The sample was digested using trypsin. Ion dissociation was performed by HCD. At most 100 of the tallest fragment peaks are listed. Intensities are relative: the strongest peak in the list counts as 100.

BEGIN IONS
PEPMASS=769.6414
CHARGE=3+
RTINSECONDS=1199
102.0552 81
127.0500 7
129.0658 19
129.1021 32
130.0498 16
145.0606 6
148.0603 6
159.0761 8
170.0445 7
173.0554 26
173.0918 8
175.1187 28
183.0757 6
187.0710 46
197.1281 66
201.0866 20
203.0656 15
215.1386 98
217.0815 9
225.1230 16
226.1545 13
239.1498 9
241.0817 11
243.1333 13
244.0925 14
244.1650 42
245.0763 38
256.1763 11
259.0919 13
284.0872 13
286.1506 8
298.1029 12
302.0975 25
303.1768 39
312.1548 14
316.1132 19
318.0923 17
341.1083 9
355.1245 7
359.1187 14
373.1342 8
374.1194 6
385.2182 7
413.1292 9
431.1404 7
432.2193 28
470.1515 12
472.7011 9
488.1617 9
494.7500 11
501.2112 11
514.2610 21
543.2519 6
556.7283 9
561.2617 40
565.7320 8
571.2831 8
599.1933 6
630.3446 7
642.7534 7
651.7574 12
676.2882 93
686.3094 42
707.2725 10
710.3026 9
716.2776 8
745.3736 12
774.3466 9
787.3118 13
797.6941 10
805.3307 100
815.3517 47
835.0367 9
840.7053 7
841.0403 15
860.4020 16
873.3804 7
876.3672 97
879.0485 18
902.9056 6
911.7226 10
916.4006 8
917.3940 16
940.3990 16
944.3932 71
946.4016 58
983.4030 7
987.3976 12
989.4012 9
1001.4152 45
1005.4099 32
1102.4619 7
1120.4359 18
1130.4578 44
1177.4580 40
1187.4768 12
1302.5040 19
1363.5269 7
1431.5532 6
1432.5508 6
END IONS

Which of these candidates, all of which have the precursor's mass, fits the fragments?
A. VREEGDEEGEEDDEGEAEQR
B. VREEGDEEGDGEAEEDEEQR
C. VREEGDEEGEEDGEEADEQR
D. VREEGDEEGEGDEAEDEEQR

Option D, VREEGDEEGEGDEAEDEEQR.

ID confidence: 99%
Assignments: immonium E at 102.0552 | internal-GD-28 at 145.0606 | internal-EG-28 at 159.0761 | internal-GD at 173.0554 | internal-EA-28 at 173.0918 | y1 at 175.1187 | internal-EA-18 at 183.0757 | internal-EG at 187.0710 | internal-EA at 201.0866 | internal-DE-28 at 217.0815 | b2-17 at 239.1498 | internal-EE-18 at 241.0817 | internal-GEG at 244.0925 | internal-DE at 245.0763 | b2 at 256.1763 | internal-EE at 259.0919 | internal-EGD-18 at 284.0872 | internal-RE at 286.1506 | internal-EEG-18 at 298.1029 | internal-EGD at 302.0975 | y2 at 303.1768 | internal-EEG at 316.1132 | internal-GEGD at 359.1187 | internal-EGEG at 373.1342 | internal-DEE at 374.1194 | b3 at 385.2182 | internal-EEGD at 431.1404 | y3 at 432.2193 | b8^2 at 472.7011 | b9^2 at 501.2112 | b4 at 514.2610 | y4-18 at 543.2519 | b10-18^2 at 556.7283 | y4 at 561.2617 | b10^2 at 565.7320 | b5 at 571.2831 | b12-18^2 at 642.7534 | b12^2 at 651.7574 | y5 at 676.2882 | b6 at 686.3094 | b13-18^2 at 707.2725 | b13^2 at 716.2776 | y6 at 805.3307 | b7 at 815.3517 | y7 at 876.3672 | a8 at 916.4006 | b8 at 944.3932 | b9-18 at 983.4030 | y8-18 at 987.3976 | b9 at 1001.4152 | y8 at 1005.4099 | a10 at 1102.4619 | y9 at 1120.4359 | b10 at 1130.4578 | y10 at 1177.4580 | b11 at 1187.4768 | b12 at 1302.5040 | y12 at 1363.5269 | b13 at 1431.5532 | b13+i at 1432.5508